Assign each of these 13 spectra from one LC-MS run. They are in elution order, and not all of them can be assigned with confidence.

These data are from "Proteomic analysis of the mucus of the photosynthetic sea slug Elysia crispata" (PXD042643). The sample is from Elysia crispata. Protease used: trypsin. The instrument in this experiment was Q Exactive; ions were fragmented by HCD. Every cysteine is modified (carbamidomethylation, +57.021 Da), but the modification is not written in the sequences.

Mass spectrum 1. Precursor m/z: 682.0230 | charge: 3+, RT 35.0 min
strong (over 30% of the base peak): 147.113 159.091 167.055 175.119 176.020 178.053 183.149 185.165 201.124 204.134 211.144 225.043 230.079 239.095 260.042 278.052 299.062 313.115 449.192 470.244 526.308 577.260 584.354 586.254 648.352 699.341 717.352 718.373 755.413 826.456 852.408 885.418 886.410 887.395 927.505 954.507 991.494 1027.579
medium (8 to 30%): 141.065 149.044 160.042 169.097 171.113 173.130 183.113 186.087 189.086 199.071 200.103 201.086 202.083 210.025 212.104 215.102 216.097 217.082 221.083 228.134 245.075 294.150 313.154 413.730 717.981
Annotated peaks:
- 175.119: y1
- 413.730: b7++
- 526.308: b4
- 584.354: y5-CH4SO
- 648.352: y5
- 755.413: b6
- 826.456: b7
- 954.507: b8
- 991.494: y8
Peptide matches:
#1 RLQQTQAQVDEVVNIM[+15.9949]R 0.90
Modifications: oxidation on M16 | Calculated mass: 2043.0531 Da | Protein's organism: Elysia crispata

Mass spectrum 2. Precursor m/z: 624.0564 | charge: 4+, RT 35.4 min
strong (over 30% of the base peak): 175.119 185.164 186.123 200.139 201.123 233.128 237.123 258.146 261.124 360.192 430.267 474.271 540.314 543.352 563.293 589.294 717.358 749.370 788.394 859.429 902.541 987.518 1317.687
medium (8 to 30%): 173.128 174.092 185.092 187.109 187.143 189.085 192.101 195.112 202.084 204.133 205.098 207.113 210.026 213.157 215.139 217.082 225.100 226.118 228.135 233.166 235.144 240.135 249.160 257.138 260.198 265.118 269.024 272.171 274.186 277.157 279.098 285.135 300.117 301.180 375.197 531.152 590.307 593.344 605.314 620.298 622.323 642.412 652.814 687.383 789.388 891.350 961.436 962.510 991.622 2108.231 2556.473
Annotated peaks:
- 175.119: y1
- 277.157: b5-NH3++
- 375.197: y3
- 474.271: y4
- 589.294: y5
- 717.358: y6
- 788.394: y7
- 859.429: y8
Peptide matches:
#1 VKADRDEASPYAAM[+15.9949]LAAQDVAER 0.90
Modifications: oxidation on M14 | Calculated mass: 2492.1966 Da | Protein's organism: Elysia crispata

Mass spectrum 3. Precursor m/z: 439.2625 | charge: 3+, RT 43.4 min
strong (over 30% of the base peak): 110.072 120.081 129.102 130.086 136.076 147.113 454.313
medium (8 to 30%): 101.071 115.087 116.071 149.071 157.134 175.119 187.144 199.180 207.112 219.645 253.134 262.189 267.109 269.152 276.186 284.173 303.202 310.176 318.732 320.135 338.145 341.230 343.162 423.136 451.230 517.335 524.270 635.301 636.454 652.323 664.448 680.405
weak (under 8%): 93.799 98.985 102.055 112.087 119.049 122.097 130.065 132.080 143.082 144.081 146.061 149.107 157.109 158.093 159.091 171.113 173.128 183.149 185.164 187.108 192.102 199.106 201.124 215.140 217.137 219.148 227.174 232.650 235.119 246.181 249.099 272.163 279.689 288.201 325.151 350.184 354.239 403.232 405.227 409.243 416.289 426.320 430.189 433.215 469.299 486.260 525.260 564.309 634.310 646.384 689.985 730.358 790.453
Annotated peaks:
- 101.071: Q immonium
- 112.087: R-NH3 immonium
- 129.102: y1-H2O
- 130.086: y1-NH3
- 136.076: Y immonium
- 147.113: y1
- 157.134: a2
- 219.148: b4-NH3++
- 276.186: b5++
- 310.176: y2
- 341.230: b3
- 343.162: internal-QDV
- 409.243: y3
- 426.320: a4
- 454.313: b4
- 524.270: y4
- 635.301: y5-NH3
- 636.454: a6
- 652.323: y5
- 664.448: b6
Peptide matches:
#1 ALRLPLQDVYK 0.99
Modifications: none | Calculated mass: 1314.7660 Da | Protein's organism: Elysia crispata
Probably mixed in: EHALLAYTLGVK/3 at m/z 438.92, with y2 246.181, b2 267.109, y3 303.202, b3 338.145, y4 416.289, b4 451.230, y5 517.335, b5 564.309

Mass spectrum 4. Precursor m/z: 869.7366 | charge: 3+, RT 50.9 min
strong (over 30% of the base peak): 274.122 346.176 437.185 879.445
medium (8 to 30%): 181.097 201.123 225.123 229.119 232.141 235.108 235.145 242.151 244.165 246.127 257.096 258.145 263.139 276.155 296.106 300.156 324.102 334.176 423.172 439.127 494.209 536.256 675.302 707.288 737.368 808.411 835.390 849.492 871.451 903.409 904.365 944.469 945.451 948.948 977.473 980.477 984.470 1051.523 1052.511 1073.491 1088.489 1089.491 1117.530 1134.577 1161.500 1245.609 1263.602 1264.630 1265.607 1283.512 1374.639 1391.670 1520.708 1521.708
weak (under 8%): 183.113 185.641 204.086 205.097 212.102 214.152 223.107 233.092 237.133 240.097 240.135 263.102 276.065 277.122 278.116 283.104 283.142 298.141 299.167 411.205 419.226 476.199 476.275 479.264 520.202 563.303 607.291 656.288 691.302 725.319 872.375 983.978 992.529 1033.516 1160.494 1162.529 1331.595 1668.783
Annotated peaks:
- 246.127: a2
- 258.145: y2-H2O
- 274.122: b2
- 276.155: y2
- 437.185: b3
- 536.256: b4
- 607.291: b5
- 977.473: y10-NH3
Peptide matches:
#1 LCYVALDFDQEMQTASTSSALEK 0.90
Modifications: only the fixed ones | Calculated mass: 2606.1880 Da | Protein's organism: Elysia crispata

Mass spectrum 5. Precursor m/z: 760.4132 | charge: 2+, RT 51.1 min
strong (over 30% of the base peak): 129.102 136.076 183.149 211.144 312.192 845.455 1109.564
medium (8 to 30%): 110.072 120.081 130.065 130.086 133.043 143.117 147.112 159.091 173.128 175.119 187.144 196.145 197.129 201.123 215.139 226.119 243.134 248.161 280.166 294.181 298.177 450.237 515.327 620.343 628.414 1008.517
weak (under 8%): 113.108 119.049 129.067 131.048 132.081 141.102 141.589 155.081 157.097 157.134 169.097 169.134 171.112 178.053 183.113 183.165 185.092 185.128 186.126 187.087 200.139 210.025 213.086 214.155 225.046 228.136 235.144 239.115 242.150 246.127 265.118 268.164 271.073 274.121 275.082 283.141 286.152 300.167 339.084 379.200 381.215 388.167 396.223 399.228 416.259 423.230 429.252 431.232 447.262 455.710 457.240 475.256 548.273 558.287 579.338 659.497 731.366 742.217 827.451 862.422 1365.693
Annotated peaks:
- 129.102: y1-H2O
- 130.086: y1-NH3
- 136.076: Y immonium
- 147.112: y1
- 173.128: a2
- 183.113: b2-H2O
- 201.123: b2
- 242.150: internal-GLA
- 248.161: y2
- 280.166: b3-H2O
- 283.141: internal-PQG
- 294.181: internal-PIT-H2O
- 298.177: b3
- 312.192: internal-PIT
- 379.200: y3
- 396.223: internal-PQGL
- 423.230: y8++
- 450.237: y4
- 475.256: internal-PITY
- 620.343: y6
- 827.451: y8-H2O
- 845.455: y8
- 1008.517: y9
- 1109.564: y10
Peptide matches:
#1 LSPITYPQGLAMTK 0.99
Modifications: none | Calculated mass: 1518.8116 Da | Protein's organism: Elysia crispata

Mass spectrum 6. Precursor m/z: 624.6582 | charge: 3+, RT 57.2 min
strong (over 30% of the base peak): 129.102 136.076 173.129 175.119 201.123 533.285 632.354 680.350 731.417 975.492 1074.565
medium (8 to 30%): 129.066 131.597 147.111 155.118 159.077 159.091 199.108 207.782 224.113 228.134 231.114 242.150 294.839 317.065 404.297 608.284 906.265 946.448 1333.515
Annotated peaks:
- 175.119: y1
- 242.150: b2
- 533.285: y4
- 632.354: y5
- 731.417: y6
- 975.492: y8
- 1074.565: y9
Peptide matches:
#1 LQQTQAQVDEVVNIMR 0.90
Modifications: none | Calculated mass: 1870.9571 Da | Protein's organism: Elysia crispata

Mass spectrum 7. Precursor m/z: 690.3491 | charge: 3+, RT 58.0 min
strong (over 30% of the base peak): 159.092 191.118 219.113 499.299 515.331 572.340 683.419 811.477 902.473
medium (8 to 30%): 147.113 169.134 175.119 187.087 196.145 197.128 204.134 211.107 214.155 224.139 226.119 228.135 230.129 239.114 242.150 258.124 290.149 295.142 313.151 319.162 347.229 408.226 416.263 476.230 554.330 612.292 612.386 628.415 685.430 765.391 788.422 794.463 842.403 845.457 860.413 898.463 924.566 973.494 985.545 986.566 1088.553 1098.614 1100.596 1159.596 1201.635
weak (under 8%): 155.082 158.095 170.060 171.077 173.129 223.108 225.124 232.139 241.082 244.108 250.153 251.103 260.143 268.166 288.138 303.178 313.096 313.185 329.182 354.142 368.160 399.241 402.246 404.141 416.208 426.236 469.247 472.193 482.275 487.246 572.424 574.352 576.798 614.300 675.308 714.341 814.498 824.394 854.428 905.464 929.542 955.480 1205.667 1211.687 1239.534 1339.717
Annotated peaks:
- 158.095: y1-NH3
- 159.092: W immonium
- 175.119: y1
- 214.155: a2
- 224.139: b2-H2O
- 225.124: b2-NH3
- 242.150: b2
- 303.178: y2
- 354.142: internal-DTH
- 399.241: internal-WIV
- 416.263: y3
- 515.331: y4
- 628.415: y5
- 814.498: y6
- 1100.596: y10
- 1201.635: y11
Peptide matches:
#1 QILCDTHTDGGGWIVLQR 0.99
Modifications: only the fixed ones | Calculated mass: 2068.0160 Da

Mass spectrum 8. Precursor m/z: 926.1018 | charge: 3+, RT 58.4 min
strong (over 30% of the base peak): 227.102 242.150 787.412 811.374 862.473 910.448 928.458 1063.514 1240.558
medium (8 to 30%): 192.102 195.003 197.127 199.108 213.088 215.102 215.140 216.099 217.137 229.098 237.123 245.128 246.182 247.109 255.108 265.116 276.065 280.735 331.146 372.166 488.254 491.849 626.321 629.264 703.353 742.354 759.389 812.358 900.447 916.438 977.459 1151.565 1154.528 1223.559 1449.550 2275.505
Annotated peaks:
- 197.127: internal-VP
- 199.108: internal-PE-CO
- 215.140: internal-IT
- 216.099: internal-TN
- 227.102: internal-PE
- 242.150: internal-QL
- 246.182: y2
- 372.166: b3
- 488.254: y4-NH3
- 629.264: b5
- 742.354: b6
- 787.412: y7
- 811.374: b7-H2O
- 812.358: b7-NH3
- 910.448: b8-H2O
- 916.438: y8
- 928.458: b8
- 1063.514: y9
- 1154.528: b10
- 1223.559: y10
Peptide matches:
#1 AYHEQLSVPEITNACFEPANQMVK 0.90
Modifications: only the fixed ones | Calculated mass: 2775.2996 Da | Protein's organism: Elysia crispata

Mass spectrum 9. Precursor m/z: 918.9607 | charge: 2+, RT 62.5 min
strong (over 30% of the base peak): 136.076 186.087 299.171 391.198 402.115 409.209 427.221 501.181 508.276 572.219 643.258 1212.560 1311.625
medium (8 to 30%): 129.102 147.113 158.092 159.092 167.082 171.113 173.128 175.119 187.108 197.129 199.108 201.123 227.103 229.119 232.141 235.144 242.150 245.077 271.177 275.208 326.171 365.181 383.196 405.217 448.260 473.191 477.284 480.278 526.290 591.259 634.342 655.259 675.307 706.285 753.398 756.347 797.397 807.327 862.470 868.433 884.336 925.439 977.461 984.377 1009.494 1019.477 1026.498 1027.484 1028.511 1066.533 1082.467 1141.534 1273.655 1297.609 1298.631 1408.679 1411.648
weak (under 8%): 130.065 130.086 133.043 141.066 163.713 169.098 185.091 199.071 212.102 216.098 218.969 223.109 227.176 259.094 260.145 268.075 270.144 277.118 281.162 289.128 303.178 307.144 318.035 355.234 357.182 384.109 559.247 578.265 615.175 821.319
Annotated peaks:
- 129.102: y1-H2O
- 130.086: y1-NH3
- 147.113: y1
- 197.129: a2
- 275.208: y2
- 326.171: b3
- 409.209: b4-H2O
- 427.221: b4
- 477.284: y4
- 508.276: b5-H2O
- 526.290: b5
- 753.398: y6
- 868.433: y7
- 925.439: y8
- 1026.498: y9
- 1141.534: y10
- 1212.560: y11
- 1311.625: y12
Peptide matches:
#1 [-17.0265]-QLTTVVADTGDFEAMKK 0.90
Modifications: cyclisation to pyroglutamate on the N-terminus | Calculated mass: 1835.8975 Da | Protein's organism: Elysia crispata

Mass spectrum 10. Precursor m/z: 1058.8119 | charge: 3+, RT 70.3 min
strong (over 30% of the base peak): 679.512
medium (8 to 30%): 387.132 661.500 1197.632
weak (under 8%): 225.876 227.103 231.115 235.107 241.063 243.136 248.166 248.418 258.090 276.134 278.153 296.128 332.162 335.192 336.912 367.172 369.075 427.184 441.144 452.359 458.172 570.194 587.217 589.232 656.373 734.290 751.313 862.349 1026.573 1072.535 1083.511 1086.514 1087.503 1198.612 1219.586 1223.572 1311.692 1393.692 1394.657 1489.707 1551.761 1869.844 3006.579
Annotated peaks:
- 258.090: b2
- 278.153: y2
- 332.162: internal-PSF
- 387.132: b3
- 427.184: internal-PEAE
- 458.172: b4
- 587.217: b5
- 734.290: b6
- 862.349: b7
- 1086.514: y9
- 1223.572: y10
- 1393.692: y12
- 1394.657: y25++
- 1551.761: y14
Peptide matches:
#1 CPEAEFQPSFLGMESAGIHETTYNSIMK 0.90
Modifications: only the fixed ones | Calculated mass: 3173.4144 Da

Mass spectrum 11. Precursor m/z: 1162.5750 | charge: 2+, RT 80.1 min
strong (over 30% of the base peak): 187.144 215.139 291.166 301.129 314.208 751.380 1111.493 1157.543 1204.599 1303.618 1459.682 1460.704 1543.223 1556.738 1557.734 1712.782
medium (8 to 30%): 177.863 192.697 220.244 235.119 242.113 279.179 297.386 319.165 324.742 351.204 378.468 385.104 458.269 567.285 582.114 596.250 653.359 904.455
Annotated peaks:
- 187.144: a2
- 215.139: b2
- 291.166: y3
- 314.208: b3
- 351.204: internal-PPGV
- 751.380: y7
- 1459.682: y13
- 1556.738: y14
- 1557.734: y14 13C
Peptide matches:
#1 TIVWNGPPGVFEFENFAQGSK 0.90
Modifications: none | Calculated mass: 2323.1273 Da | Protein's organism: Elysia crispata

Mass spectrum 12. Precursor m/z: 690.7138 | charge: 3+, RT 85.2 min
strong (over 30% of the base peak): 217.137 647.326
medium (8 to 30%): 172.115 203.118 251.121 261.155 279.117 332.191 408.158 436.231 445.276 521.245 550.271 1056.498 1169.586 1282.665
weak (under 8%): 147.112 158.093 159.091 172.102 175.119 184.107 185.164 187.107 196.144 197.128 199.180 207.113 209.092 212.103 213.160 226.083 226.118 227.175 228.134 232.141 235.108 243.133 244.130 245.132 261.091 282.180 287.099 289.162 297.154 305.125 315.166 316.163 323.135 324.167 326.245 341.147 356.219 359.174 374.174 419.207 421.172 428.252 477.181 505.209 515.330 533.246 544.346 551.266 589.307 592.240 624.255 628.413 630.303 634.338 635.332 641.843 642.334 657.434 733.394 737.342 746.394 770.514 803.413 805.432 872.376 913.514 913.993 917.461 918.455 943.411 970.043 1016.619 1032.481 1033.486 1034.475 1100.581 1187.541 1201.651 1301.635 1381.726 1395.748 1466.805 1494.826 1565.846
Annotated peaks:
- 147.112: y1
- 217.137: a2
- 244.130: y2-NH3
- 245.132: b2
- 261.155: y2
- 315.166: y3-NH3
- 326.245: internal-LLV
- 332.191: y3
- 359.174: b3
- 428.252: y4-NH3
- 445.276: y4
- 544.346: y5
- 657.434: y6
- 770.514: y7
- 913.514: y16++
- 970.043: y17++
- 1187.541: b10
Peptide matches:
#1 MLNEDELRDAILLVLANK 0.99
Modifications: none | Calculated mass: 2069.1191 Da | Protein's organism: Elysia crispata

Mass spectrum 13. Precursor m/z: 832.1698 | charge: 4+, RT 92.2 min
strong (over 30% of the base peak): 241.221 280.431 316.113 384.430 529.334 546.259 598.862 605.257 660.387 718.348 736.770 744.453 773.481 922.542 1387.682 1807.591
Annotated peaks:
- 316.113: internal-DEA
- 605.257: b6
- 660.387: y5
- 718.348: b7
- 773.481: y6
Peptide matches:
#1 AAFDEAIAQLDQLNEESYKDSTLIMQLLR 0.60